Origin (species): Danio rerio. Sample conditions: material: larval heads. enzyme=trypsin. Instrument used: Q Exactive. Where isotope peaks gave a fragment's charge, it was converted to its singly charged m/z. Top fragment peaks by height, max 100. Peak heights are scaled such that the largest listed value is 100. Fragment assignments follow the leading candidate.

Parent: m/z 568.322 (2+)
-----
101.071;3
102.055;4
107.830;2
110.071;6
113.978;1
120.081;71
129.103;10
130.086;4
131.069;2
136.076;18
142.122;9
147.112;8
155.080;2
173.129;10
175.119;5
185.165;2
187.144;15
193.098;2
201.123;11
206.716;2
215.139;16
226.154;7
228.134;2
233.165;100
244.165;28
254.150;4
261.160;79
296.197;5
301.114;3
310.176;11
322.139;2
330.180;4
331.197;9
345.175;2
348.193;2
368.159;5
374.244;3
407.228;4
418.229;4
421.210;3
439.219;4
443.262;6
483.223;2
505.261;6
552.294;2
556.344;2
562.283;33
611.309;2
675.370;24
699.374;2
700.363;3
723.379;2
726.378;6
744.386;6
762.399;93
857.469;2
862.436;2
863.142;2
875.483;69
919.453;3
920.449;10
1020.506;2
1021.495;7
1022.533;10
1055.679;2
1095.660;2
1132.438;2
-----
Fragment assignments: y1 +K at 147.112; y2 +P at 244.165; y3 +S at 331.197; y4 +S at 418.229; y5 +S at 505.261; y6 +G at 562.283; y7 +I at 675.370; y8 +S at 762.399; y9 +I at 875.483; b2 +LF at 261.160; b3 +I at 374.244; y1-H2O at 129.103; y1-NH3 at 130.086; y2-H2O at 226.154; y8-H2O at 744.386; y9-H2O at 857.469; b4-H2O at 443.262; b5-H2O at 556.344; a2 at 233.165; int IS-CO at 173.129; int IS at 201.123; int FIS-H2O at 330.180; int SIGS at 345.175; int FIS at 348.193; imm. F at 120.081
Proposed peptides:
1. LFISIGSSSPK 0.99
Calculated mass: 1134.6285 Da | Bond coverage: 9 of 10 | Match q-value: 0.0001 | Neutral mass: 1134.629 Da